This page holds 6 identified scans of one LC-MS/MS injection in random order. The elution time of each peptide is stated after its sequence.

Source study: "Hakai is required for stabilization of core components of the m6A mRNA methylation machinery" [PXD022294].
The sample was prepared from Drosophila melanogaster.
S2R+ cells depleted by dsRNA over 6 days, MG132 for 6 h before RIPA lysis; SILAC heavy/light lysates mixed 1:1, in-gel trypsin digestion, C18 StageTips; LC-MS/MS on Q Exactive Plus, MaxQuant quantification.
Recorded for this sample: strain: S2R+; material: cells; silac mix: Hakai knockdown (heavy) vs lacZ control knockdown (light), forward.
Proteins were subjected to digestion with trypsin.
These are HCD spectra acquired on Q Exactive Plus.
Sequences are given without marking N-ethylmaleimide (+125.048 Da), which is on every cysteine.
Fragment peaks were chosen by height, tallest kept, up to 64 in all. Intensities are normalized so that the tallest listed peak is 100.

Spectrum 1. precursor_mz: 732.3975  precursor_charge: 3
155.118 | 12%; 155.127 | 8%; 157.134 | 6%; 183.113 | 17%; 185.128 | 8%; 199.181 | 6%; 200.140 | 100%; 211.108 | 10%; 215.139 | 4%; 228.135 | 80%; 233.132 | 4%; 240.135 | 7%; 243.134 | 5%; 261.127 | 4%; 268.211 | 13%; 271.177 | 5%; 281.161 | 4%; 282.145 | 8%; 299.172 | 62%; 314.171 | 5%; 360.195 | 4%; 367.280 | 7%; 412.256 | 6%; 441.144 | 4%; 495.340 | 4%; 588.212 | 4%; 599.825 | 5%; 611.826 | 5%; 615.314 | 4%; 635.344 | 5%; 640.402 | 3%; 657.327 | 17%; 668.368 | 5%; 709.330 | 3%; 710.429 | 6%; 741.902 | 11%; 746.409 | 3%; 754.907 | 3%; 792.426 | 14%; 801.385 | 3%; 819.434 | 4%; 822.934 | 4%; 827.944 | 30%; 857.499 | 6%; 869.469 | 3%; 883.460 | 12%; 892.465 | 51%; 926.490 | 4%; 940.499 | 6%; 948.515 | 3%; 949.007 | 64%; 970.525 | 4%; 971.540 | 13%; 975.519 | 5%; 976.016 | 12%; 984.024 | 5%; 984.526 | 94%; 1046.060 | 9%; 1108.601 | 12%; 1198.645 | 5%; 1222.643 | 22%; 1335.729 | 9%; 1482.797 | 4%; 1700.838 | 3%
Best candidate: NLAIEATFINHNFSQQVLK[Label:13C(6)15N(2)]
Posterior probability: 0.99
Lower-ranked matches: none found
Fragment matches: {"y1": 155.127, "LA-CO internal": 157.134, "LA internal": 185.128, "a2": 200.140, "b2-NH3": 211.108, "IE-CO internal": 215.139, "b2": 228.135, "IE internal": 243.134, "y2": 268.211, "a3": 271.177, "b3-H2O": 281.161, "b3-NH3": 282.145, "b3": 299.172, "AIE internal": 314.171, "y3": 367.280, "b4": 412.256, "y4": 495.340, "y10^2": 611.826, "y11^2": 668.368, "y6": 710.429, "y12^2": 741.902, "y13^2": 792.426, "y14-NH3^2": 819.434, "y14^2": 827.944, "y7": 857.499, "y15-H2O^2": 883.460, "y15^2": 892.465, "y16-NH3^2": 940.499, "y16^2": 949.007, "y8": 971.540, "y17-H2O^2": 975.519, "y17-NH3^2": 976.016, "y17^2": 984.526, "y9": 1108.601, "y10": 1222.643, "y11": 1335.729, "y12": 1482.797, "b15": 1700.838}
RT (min): 125.1

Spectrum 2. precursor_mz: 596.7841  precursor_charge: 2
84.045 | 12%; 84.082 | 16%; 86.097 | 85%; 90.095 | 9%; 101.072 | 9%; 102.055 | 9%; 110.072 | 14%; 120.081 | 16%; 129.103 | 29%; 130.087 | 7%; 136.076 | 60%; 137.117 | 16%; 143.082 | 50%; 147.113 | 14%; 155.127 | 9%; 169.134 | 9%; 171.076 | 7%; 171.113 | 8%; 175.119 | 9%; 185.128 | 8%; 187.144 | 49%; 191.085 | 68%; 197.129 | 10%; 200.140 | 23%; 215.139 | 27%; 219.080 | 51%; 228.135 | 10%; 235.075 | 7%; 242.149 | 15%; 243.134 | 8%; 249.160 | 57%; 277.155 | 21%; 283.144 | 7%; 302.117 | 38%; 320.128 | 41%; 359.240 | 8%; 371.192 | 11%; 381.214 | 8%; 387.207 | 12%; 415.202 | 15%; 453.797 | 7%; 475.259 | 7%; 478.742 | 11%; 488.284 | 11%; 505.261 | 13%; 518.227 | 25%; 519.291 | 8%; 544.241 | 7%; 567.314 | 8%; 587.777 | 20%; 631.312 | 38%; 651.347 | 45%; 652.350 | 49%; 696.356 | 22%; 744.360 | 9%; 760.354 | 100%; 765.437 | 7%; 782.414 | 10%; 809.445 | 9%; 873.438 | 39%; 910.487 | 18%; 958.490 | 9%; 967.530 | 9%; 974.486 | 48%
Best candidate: SMTIEIM[Oxidation]EGR[Label:13C(6)15N(4)]
Posterior probability: 0.99
Lower-ranked matches: none found
Fragment matches: {"Imm-E-H2O": 84.045, "Imm-L/I": 86.097, "Imm-E": 102.055, "y1": 185.128, "TI-CO internal": 187.144, "a2": 191.085, "TI-H2O internal": 197.129, "TI internal": 215.139, "b2": 219.080, "y2": 242.149, "IE internal": 243.134, "b3-H2O": 302.117, "b3": 320.128, "y3": 371.192, "b4-H2O": 415.202, "y8-H2O^2": 478.742, "y4": 518.227, "b5-H2O": 544.241, "y5-CH4SO": 567.314, "parent-H2O^2": 587.777, "y5": 631.312, "y6-CH4SO": 696.356, "y6": 760.354, "y7-CH4SO": 809.445, "y7": 873.438, "y8-CH4SO": 910.487, "y8": 974.486}
RT (min): 64.8

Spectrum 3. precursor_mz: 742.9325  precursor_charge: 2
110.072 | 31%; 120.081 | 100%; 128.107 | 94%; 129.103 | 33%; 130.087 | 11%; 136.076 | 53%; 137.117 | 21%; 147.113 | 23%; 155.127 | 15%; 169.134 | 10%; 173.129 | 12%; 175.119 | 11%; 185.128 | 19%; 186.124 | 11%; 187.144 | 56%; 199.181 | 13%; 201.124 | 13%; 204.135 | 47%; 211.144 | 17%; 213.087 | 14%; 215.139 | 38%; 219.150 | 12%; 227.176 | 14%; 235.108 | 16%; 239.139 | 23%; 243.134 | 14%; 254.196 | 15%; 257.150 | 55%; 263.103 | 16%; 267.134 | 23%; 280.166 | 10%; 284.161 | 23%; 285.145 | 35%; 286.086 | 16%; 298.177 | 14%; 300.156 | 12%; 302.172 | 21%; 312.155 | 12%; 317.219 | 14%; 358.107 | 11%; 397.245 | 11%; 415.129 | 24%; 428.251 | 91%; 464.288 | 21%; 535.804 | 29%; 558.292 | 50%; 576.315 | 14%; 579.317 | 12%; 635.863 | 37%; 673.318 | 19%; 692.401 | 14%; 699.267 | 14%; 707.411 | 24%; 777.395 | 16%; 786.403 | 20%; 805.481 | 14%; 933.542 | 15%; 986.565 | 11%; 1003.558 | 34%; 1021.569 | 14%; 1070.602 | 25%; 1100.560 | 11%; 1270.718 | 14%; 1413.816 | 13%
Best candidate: TISIHQLIDFLGK
Posterior probability: 0.99
Lower-ranked matches: none found
Fragment matches: {"Imm-H": 110.072, "Imm-F": 120.081, "y1-H2O": 129.103, "y1-NH3": 130.087, "y1": 147.113, "y2-H2O": 186.124, "a2": 187.144, "y2": 204.135, "b2": 215.139, "b3-H2O": 284.161, "b3": 302.172, "y3": 317.219, "b4-H2O": 397.245, "y4": 464.288, "y9^2": 535.804, "b10-NH3^2": 576.315, "y5": 579.317, "y11^2": 635.863, "y6": 692.401, "y7": 805.481, "y8": 933.542, "b9-H2O": 1003.558, "b9": 1021.569, "y9": 1070.602, "y11": 1270.718}
RT (min): 149.1

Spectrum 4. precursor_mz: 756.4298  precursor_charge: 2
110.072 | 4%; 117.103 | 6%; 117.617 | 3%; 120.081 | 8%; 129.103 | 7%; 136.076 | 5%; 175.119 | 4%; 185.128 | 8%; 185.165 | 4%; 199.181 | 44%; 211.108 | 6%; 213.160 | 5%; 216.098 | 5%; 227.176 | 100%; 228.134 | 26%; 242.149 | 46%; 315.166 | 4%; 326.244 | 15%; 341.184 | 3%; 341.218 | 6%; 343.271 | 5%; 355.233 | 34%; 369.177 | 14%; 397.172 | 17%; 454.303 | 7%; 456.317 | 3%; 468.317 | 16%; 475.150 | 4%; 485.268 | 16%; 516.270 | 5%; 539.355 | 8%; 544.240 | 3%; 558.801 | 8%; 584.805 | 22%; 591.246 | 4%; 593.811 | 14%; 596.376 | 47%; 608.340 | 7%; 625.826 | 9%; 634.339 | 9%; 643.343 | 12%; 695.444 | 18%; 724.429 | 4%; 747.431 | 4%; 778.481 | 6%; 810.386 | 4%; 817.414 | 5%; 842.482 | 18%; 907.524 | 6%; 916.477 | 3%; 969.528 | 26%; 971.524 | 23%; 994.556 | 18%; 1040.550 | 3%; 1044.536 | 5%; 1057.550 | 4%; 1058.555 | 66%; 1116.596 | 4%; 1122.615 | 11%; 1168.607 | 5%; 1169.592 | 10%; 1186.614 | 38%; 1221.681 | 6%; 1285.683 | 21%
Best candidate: ILVQSEM[Oxidation]VGAIIGR[Label:13C(6)15N(4)]
Posterior probability: 0.99
Lower-ranked matches: none found
Fragment matches: {"y1": 185.128, "LV-CO internal": 185.165, "a2": 199.181, "LV internal": 213.160, "QS internal": 216.098, "b2": 227.176, "VQ internal": 228.134, "y2": 242.149, "VQS internal": 315.166, "b3": 326.244, "LVQ internal": 341.218, "y3": 355.233, "b4": 454.303, "y4": 468.317, "y5": 539.355, "y11-H2O^2": 584.805, "y11^2": 593.811, "y6": 596.376, "y12-H2O^2": 634.339, "y12^2": 643.343, "y7": 695.444, "parent-CH4SO^2": 724.429, "parent-H2O^2": 747.431, "y8-CH4SO": 778.481, "b7": 817.414, "y8": 842.482, "y9-CH4SO": 907.524, "b8": 916.477, "y9": 971.524, "y10-CH4SO": 994.556, "y10-H2O": 1040.550, "b10": 1044.536, "y10": 1058.555, "y11-CH4SO": 1122.615, "y11-H2O": 1168.607, "y11-NH3": 1169.592, "y11": 1186.614, "y12-CH4SO": 1221.681, "y12": 1285.683}
RT (min): 99.9

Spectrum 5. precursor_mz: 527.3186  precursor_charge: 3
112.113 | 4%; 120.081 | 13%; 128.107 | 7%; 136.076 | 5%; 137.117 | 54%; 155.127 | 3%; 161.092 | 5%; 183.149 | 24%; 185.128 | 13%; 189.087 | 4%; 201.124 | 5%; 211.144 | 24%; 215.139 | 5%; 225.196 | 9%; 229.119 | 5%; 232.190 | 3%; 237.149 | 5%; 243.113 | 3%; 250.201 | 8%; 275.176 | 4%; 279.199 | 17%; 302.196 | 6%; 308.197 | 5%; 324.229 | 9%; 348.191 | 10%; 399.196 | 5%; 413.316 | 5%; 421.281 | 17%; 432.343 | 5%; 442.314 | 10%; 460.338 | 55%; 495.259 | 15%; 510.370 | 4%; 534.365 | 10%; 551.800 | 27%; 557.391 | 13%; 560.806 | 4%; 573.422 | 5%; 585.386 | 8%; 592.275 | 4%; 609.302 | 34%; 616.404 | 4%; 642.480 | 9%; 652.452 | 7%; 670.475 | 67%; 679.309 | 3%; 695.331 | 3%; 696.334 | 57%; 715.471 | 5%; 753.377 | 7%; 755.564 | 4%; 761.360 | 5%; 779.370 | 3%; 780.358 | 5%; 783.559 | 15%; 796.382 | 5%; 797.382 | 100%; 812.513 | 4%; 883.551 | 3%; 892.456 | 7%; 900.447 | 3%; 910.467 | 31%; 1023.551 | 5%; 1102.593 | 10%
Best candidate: K[Label:13C(6)15N(2)]LPLPLLTSNFYR[Label:13C(6)15N(4)]
Posterior probability: 0.99
Lower-ranked matches: none found
Fragment matches: {"Imm-F": 120.081, "Imm-Y": 136.076, "TS-CO internal": 161.092, "LP-CO internal": 183.149, "y1": 185.128, "TS internal": 189.087, "LP internal": 211.144, "LT internal": 215.139, "b2-H2O": 232.190, "b2": 250.201, "b5^2": 279.199, "PLP internal": 308.197, "LPL internal": 324.229, "y2": 348.191, "y6^2": 399.196, "LPLP internal": 421.281, "a4": 432.343, "b4": 460.338, "y3": 495.259, "PLPLL internal": 534.365, "y9-H2O^2": 551.800, "b5": 557.391, "y9^2": 560.806, "y4-NH3": 592.275, "y4": 609.302, "a6": 642.480, "b6": 670.475, "y5-NH3": 679.309, "y5": 696.334, "a7": 755.564, "y6-H2O": 779.370, "y6-NH3": 780.358, "b7": 783.559, "y6": 797.382, "y7-H2O": 892.456, "y7": 910.467, "y8": 1023.551, "y9-H2O": 1102.593}
RT (min): 124.4

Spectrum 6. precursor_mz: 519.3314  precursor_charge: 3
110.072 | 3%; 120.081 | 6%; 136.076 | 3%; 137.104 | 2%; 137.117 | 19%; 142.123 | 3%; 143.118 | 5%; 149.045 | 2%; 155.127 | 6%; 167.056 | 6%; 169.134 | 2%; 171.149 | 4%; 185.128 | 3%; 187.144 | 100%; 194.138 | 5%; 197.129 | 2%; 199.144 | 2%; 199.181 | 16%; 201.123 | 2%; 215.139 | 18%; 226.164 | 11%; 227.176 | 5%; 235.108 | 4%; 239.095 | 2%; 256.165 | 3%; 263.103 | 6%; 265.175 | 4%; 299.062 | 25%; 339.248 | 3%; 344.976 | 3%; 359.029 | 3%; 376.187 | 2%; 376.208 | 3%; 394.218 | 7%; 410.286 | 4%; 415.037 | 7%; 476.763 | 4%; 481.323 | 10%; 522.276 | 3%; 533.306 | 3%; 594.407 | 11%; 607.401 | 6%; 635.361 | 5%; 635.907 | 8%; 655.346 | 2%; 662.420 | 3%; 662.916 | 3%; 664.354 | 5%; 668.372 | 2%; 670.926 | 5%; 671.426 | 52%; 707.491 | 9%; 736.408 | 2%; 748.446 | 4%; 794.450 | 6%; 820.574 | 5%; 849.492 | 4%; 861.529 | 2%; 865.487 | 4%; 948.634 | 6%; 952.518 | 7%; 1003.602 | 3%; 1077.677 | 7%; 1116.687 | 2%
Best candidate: TIAGK[Label:13C(6)15N(2)]EQLLIAAIAK[Label:13C(6)15N(2)]
Posterior probability: 0.99
Lower-ranked matches: none found
Fragment matches: {"y1-H2O": 137.117, "y1": 155.127, "IA internal": 185.128, "a2": 187.144, "GK[Label:13C(6)15N(2)] internal": 194.138, "b2-H2O": 197.129, "LL-CO internal": 199.181, "b2": 215.139, "y2": 226.164, "LL internal": 227.176, "IAA internal": 256.165, "AGK[Label:13C(6)15N(2)] internal": 265.175, "y3": 339.248, "K[Label:13C(6)15N(2)]EQ-H2O internal": 376.208, "K[Label:13C(6)15N(2)]EQ internal": 394.218, "y4": 410.286, "y5": 481.323, "y6": 594.407, "y11^2": 607.401, "y12^2": 635.907, "y13-H2O^2": 662.420, "y13-NH3^2": 662.916, "y13^2": 671.426, "y7": 707.491, "b7": 736.408, "y8": 820.574, "b8": 849.492, "y9": 948.634, "y10": 1077.677}
RT (min): 102.2